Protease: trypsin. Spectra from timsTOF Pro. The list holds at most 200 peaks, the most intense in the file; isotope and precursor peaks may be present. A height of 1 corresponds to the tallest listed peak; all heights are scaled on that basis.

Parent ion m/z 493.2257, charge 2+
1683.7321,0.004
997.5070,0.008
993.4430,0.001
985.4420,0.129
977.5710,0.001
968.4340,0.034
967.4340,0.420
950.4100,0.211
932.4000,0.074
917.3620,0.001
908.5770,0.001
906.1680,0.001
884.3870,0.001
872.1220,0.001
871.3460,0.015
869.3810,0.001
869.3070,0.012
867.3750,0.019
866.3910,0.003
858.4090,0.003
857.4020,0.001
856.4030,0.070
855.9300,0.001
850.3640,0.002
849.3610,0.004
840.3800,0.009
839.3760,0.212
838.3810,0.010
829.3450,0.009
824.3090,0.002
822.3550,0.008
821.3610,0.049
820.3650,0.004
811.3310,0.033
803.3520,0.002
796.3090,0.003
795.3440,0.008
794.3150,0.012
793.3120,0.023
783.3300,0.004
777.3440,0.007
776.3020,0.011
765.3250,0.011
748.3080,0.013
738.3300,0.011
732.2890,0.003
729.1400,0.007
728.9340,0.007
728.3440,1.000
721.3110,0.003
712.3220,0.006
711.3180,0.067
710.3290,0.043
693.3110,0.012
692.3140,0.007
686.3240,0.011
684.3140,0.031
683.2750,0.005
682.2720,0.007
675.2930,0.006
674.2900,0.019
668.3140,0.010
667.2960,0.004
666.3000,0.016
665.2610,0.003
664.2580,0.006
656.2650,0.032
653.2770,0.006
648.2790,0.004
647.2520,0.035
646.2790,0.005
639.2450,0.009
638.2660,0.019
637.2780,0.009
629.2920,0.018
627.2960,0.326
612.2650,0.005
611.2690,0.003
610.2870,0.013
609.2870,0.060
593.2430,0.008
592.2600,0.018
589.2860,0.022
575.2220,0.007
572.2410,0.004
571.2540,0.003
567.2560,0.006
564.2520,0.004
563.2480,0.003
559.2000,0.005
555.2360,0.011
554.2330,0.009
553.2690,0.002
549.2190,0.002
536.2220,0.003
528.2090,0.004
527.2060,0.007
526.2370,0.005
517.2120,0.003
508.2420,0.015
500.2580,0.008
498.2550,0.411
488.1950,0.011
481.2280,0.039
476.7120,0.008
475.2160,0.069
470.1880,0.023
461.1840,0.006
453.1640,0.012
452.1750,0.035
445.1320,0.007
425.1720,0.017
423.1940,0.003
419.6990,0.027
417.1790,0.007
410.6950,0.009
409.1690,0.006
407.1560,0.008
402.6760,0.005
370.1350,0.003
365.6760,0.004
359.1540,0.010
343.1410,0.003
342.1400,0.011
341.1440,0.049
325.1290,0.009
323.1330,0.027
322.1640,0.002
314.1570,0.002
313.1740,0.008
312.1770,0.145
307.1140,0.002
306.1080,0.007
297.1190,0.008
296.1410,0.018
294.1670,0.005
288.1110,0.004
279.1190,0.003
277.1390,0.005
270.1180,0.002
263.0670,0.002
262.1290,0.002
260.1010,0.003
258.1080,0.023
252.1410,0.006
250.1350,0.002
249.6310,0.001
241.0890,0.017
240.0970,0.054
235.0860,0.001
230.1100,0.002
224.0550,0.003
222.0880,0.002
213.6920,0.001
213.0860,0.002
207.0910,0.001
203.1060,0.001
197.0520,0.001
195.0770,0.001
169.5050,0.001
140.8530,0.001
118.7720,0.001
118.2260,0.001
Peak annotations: 312.18: y2 | 498.26: y3 | 627.30: y4 | 728.34: y5 | 856.40: y6 | 258.11: b2 | 359.15: b3 | 488.20: b4 | 811.33: b6 | 294.17: y2-H2O | 481.23: y3-NH3 | 609.29: y4-H2O | 710.33: y5-H2O | 711.32: y5-NH3 | 839.38: y6-NH3 | 419.70: y6-H2O^2 | 240.10: b2-H2O | 341.14: b3-H2O | 470.19: b4-H2O | 656.27: b5-H2O | 230.11: a2 | 985.44: precursor | 554.23: int TEWH | 610.29: y4-H2O iso1 | 712.32: y5-NH3 iso1 | 840.38: y6-NH3 iso1 | 857.40: y6 iso1
Top hit: EQTEWHR [confident]
PTMs: none; Chemical formula: C42H60N14O14; Calculated mass: 984.4413 Da; Error: -4.6 ppm; Backbone bonds with an ion: 6 of 6; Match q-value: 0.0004